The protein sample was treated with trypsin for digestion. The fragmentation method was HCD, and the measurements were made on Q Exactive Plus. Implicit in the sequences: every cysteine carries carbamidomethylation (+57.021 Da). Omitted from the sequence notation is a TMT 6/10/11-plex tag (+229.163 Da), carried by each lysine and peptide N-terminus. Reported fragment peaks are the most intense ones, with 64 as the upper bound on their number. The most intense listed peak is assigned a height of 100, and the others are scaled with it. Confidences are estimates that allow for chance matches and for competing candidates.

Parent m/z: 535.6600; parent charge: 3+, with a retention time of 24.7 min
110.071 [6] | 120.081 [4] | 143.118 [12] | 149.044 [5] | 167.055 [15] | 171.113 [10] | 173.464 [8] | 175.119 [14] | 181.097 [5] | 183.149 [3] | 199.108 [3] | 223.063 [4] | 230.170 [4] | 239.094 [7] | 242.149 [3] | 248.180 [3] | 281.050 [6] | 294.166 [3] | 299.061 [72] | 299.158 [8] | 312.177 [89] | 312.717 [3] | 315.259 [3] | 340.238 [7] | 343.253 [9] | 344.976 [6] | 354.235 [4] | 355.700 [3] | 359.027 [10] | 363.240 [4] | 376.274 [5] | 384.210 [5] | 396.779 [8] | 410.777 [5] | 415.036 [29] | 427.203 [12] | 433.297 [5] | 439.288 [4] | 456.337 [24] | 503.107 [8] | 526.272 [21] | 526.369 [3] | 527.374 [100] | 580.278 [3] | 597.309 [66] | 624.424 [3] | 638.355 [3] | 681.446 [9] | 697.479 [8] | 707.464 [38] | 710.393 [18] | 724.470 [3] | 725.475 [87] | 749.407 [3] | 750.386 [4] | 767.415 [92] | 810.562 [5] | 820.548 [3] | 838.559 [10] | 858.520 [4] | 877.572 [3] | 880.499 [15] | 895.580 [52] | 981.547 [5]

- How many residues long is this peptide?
  Its length is 13 residues.

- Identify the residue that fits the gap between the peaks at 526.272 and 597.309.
  The gap amounts to 71.037; the matching residue is alanine (A) at residue mass 71.037.

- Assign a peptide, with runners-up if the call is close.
  #1 LLAPTIGIAVDHR (high, 99%)

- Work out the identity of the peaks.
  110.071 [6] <imm H> | 120.081 [4] <n/a> | 143.118 [12] <internal-IG-CO> | 149.044 [5] <n/a> | 167.055 [15] <n/a> | 171.113 [10] <internal-IG> | 173.464 [8] <n/a> | 175.119 [14] <y1> | 181.097 [5] <internal-PT-H2O> | 183.149 [3] <n/a> | 199.108 [3] <internal-PT> | 223.063 [4] <n/a> | 230.170 [4] <tag ion> | 239.094 [7] <n/a> | 242.149 [3] <internal-GIA> | 248.180 [3] <n/a> | 281.050 [6] <n/a> | 294.166 [3] <y2-H2O> | 299.061 [72] <n/a> | 299.158 [8] <y5^2> | 312.177 [89] <y2> | 312.717 [3] <n/a> | 315.259 [3] <a1> | 340.238 [7] <n/a> | 343.253 [9] <b1> | 344.976 [6] <n/a> | 354.235 [4] <n/a> | 355.700 [3] <y6^2> | 359.027 [10] <n/a> | 363.240 [4] <n/a> | 376.274 [5] <n/a> | 384.210 [5] <y7^2> | 396.779 [8] <n/a> | 410.777 [5] <n/a> | 415.036 [29] <n/a> | 427.203 [12] <y3> | 433.297 [5] <n/a> | 439.288 [4] <n/a> | 456.337 [24] <b2> | 503.107 [8] <n/a> | 526.272 [21] <y4> | 526.369 [3] <n/a> | 527.374 [100] <b3> | 580.278 [3] <y5-NH3> | 597.309 [66] <y5> | 624.424 [3] <b4> | 638.355 [3] <n/a> | 681.446 [9] <n/a> | 697.479 [8] <a5> | 707.464 [38] <b5-H2O> | 710.393 [18] <y6> | 724.470 [3] <n/a> | 725.475 [87] <b5> | 749.407 [3] <y7-H2O> | 750.386 [4] <y7-NH3> | 767.415 [92] <y7> | 810.562 [5] <a6> | 820.548 [3] <b6-H2O> | 838.559 [10] <b6> | 858.520 [4] <n/a> | 877.572 [3] <b7-H2O> | 880.499 [15] <y8> | 895.580 [52] <b7> | 981.547 [5] <y9>

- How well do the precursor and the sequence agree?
  Computed m/z 535.6610, giving -1.9 ppm error.

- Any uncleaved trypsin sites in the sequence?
  Missed sites: 0.